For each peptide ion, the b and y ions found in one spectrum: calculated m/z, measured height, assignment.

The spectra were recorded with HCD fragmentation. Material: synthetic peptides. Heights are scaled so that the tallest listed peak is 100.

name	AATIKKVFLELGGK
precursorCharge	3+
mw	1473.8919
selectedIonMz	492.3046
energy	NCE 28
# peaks
m_z:143.081 ab:38.7 id:b2
m_z:147.113 ab:7.8 id:y1
m_z:187.624 ab:0.6 id:y4(2+)
m_z:204.134 ab:6.3 id:y2
m_z:244.129 ab:17.7 id:b3
m_z:261.156 ab:23.7 id:y3
m_z:308.687 ab:3.5 id:y6(2+)
m_z:356.739 ab:5.9 id:b7(2+)
m_z:357.213 ab:2.5 id:b4
m_z:374.240 ab:30.3 id:y4
m_z:382.221 ab:8.5 id:y7(2+)
m_z:430.274 ab:6.2 id:b8(2+)
m_z:431.755 ab:3.0 id:y8(2+)
m_z:495.803 ab:8.8 id:y9(2+)
m_z:503.282 ab:41.8 id:y5
m_z:551.337 ab:6.1 id:b10(2+)
m_z:559.850 ab:45.8 id:y10(2+)
m_z:607.879 ab:2.5 id:b11(2+)
m_z:613.403 ab:6.2 id:b6
m_z:616.366 ab:49.5 id:y6
m_z:636.390 ab:1.3 id:b12(2+)
m_z:664.900 ab:3.7 id:b13(2+)
m_z:666.916 ab:100.0 id:y12(2+)
m_z:702.435 ab:21.3 id:y13(2+)
m_z:712.472 ab:5.7 id:b7
m_z:763.435 ab:22.9 id:y7
m_z:859.540 ab:3.3 id:b8
m_z:862.503 ab:10.1 id:y8
m_z:972.624 ab:1.8 id:b9
m_z:990.598 ab:8.6 id:y9
m_z:1118.693 ab:2.3 id:y10

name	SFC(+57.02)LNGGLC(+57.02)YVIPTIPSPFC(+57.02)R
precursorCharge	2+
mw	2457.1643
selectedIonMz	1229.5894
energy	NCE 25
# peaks
m_z:395.138 ab:3.1 id:b3
m_z:579.271 ab:4.3 id:y4
m_z:679.287 ab:1.9 id:b6
m_z:736.308 ab:1.8 id:b7
m_z:763.356 ab:44.5 id:y6
m_z:849.392 ab:2.4 id:b8
m_z:876.440 ab:3.6 id:y7
m_z:1074.540 ab:100.0 id:y9
m_z:1172.486 ab:3.4 id:b10
m_z:1187.624 ab:17.8 id:y10
m_z:1271.555 ab:7.0 id:b11
m_z:1286.693 ab:6.2 id:y11
m_z:1384.639 ab:13.5 id:b12
m_z:1449.756 ab:7.1 id:y12
m_z:1609.786 ab:6.9 id:y13
m_z:1695.823 ab:4.9 id:b15
m_z:1722.871 ab:2.7 id:y14
m_z:1779.892 ab:2.7 id:y15
m_z:1836.914 ab:4.1 id:y16
m_z:1950.956 ab:1.7 id:y17

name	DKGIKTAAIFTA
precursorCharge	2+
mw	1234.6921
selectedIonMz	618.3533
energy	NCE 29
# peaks
m_z:191.103 ab:100.0 id:y2
m_z:244.129 ab:16.0 id:b2
m_z:301.151 ab:4.1 id:b3
m_z:338.171 ab:22.3 id:y3
m_z:393.229 ab:1.7 id:b8(2+)
m_z:414.235 ab:24.1 id:b4
m_z:449.771 ab:8.1 id:b9(2+)
m_z:451.255 ab:1.6 id:y4
m_z:523.306 ab:16.9 id:b10(2+)
m_z:542.330 ab:11.4 id:b5
m_z:560.840 ab:2.3 id:y11(2+)
m_z:573.830 ab:23.9 id:b11(2+)
m_z:643.377 ab:2.9 id:b6
m_z:714.414 ab:5.2 id:b7
m_z:785.452 ab:27.5 id:b8
m_z:822.472 ab:6.1 id:y8
m_z:898.536 ab:86.4 id:b9
m_z:992.578 ab:8.3 id:y10
m_z:1045.604 ab:62.1 id:b10

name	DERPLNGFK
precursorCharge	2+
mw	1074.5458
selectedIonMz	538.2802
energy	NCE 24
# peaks
m_z:147.113 ab:7.8 id:y1
m_z:245.077 ab:1.5 id:b2
m_z:294.181 ab:2.5 id:y2
m_z:338.195 ab:0.3 id:y6(2+)
m_z:351.203 ab:2.3 id:y3
m_z:363.182 ab:0.3 id:b6(2+)
m_z:391.693 ab:1.9 id:b7(2+)
m_z:401.178 ab:4.1 id:b3
m_z:416.245 ab:8.3 id:y7(2+)
m_z:465.246 ab:0.8 id:y4
m_z:480.767 ab:100.0 id:y8(2+)
m_z:611.315 ab:1.4 id:b5
m_z:675.382 ab:4.1 id:y6
m_z:725.358 ab:2.3 id:b6
m_z:782.379 ab:7.0 id:b7
m_z:831.484 ab:0.4 id:y7
m_z:929.448 ab:12.8 id:b8

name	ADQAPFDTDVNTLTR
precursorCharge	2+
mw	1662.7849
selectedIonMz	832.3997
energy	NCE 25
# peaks
m_z:175.119 ab:4.8 id:y1
m_z:187.071 ab:3.6 id:b2
m_z:276.167 ab:3.3 id:y2
m_z:315.130 ab:45.2 id:b3
m_z:386.167 ab:33.4 id:b4
m_z:460.246 ab:4.2 id:y8(2+)
m_z:490.298 ab:2.2 id:y4
m_z:604.341 ab:6.4 id:y5
m_z:630.288 ab:2.1 id:b6
m_z:639.820 ab:55.6 id:y11(2+)
m_z:675.338 ab:16.4 id:y12(2+)
m_z:703.410 ab:4.5 id:y6
m_z:739.368 ab:7.3 id:y13(2+)
m_z:818.437 ab:5.6 id:y7
m_z:846.363 ab:2.4 id:b8
m_z:919.484 ab:8.1 id:y8
m_z:1034.511 ab:9.3 id:y9
m_z:1181.580 ab:5.9 id:y10
m_z:1278.632 ab:100.0 id:y11
m_z:1349.670 ab:6.8 id:y12

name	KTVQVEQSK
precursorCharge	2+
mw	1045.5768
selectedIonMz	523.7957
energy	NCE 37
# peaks
m_z:147.113 ab:100.0 id:y1
m_z:230.150 ab:14.1 id:b2
m_z:234.145 ab:26.0 id:y2
m_z:362.203 ab:18.1 id:y3
m_z:491.246 ab:33.4 id:y4
m_z:590.314 ab:40.1 id:y5
m_z:685.388 ab:10.8 id:b6
m_z:718.373 ab:33.7 id:y6
m_z:817.441 ab:44.2 id:y7
m_z:900.479 ab:20.7 id:b8
m_z:918.489 ab:45.4 id:y8

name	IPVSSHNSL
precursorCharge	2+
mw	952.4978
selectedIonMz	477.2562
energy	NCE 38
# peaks
m_z:110.071 ab:42.0 id:H immonium
m_z:132.102 ab:26.8 id:y1
m_z:211.144 ab:28.8 id:b2
m_z:219.134 ab:36.7 id:y2
m_z:310.213 ab:1.4 id:b3
m_z:311.171 ab:3.1 id:b6(2+)
m_z:333.177 ab:7.4 id:y3
m_z:368.193 ab:1.8 id:b7(2+)
m_z:411.709 ab:12.8 id:b8(2+)
m_z:420.714 ab:33.4 id:y8(2+)
m_z:470.236 ab:59.7 id:y4
m_z:557.268 ab:21.9 id:y5
m_z:621.336 ab:3.5 id:b6
m_z:644.300 ab:100.0 id:y6
m_z:743.368 ab:60.4 id:y7
m_z:822.410 ab:5.4 id:b8
m_z:840.421 ab:31.2 id:y8

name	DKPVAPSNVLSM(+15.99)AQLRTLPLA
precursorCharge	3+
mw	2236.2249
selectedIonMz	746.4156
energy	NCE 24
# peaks
m_z:203.139 ab:2.9 id:y2
m_z:244.129 ab:2.5 id:b2
m_z:300.192 ab:69.7 id:y3
m_z:413.276 ab:2.7 id:y4
m_z:440.250 ab:1.2 id:b4
m_z:454.745 ab:5.5 id:b9(2+)
m_z:511.287 ab:8.0 id:b5
m_z:554.803 ab:1.4 id:b11(2+)
m_z:565.324 ab:0.8 id:y10(2+)
m_z:608.840 ab:1.6 id:y11(2+)
m_z:628.321 ab:1.9 id:b12(2+)
m_z:663.840 ab:2.5 id:b13(2+)
m_z:665.382 ab:1.1 id:y12(2+)
m_z:670.425 ab:4.4 id:y6
m_z:727.869 ab:2.8 id:b14(2+)
m_z:783.509 ab:3.8 id:y7
m_z:784.411 ab:1.8 id:b15(2+)
m_z:809.415 ab:2.7 id:b8
m_z:862.462 ab:4.9 id:b16(2+)
m_z:863.980 ab:1.7 id:y16(2+)
m_z:899.498 ab:1.8 id:y17(2+)
m_z:908.484 ab:5.0 id:b9
m_z:911.567 ab:3.3 id:y8
m_z:912.985 ab:12.9 id:b17(2+)
m_z:969.527 ab:100.0 id:b18(2+)
m_z:982.604 ab:2.8 id:y9
m_z:997.559 ab:1.9 id:y19(2+)
m_z:1021.568 ab:2.1 id:b10
m_z:1074.596 ab:2.5 id:b20(2+)
m_z:1108.600 ab:0.9 id:b11
m_z:1129.640 ab:1.4 id:y10
m_z:1216.672 ab:2.8 id:y11

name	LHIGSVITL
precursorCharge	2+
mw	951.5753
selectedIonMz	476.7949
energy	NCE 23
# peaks
m_z:132.102 ab:25.1 id:y1
m_z:233.150 ab:88.4 id:y2
m_z:251.150 ab:5.6 id:b2
m_z:346.234 ab:2.8 id:y3
m_z:360.724 ab:5.4 id:b7(2+)
m_z:364.234 ab:3.4 id:b3
m_z:411.248 ab:33.0 id:b8(2+)
m_z:421.256 ab:0.8 id:b4
m_z:508.288 ab:1.7 id:b5
m_z:589.356 ab:10.3 id:y6
m_z:607.356 ab:34.1 id:b6
m_z:702.440 ab:5.4 id:y7
m_z:720.440 ab:100.0 id:b7
m_z:821.488 ab:33.7 id:b8

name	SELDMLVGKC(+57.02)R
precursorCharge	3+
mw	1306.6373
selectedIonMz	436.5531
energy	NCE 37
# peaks
m_z:175.119 ab:25.4 id:y1
m_z:217.082 ab:27.4 id:b2
m_z:260.637 ab:3.2 id:y4(2+)
m_z:310.171 ab:9.8 id:y5(2+)
m_z:330.166 ab:0.6 id:b3
m_z:335.150 ab:10.3 id:y2
m_z:366.713 ab:6.5 id:y6(2+)
m_z:432.233 ab:4.5 id:y7(2+)
m_z:445.193 ab:1.1 id:b4
m_z:463.245 ab:8.0 id:y3
m_z:489.747 ab:6.2 id:y8(2+)
m_z:520.266 ab:100.0 id:y4
m_z:546.289 ab:1.7 id:y9(2+)
m_z:619.334 ab:86.8 id:y5
m_z:732.419 ab:33.5 id:y6
m_z:863.459 ab:16.1 id:y7
m_z:978.486 ab:11.0 id:y8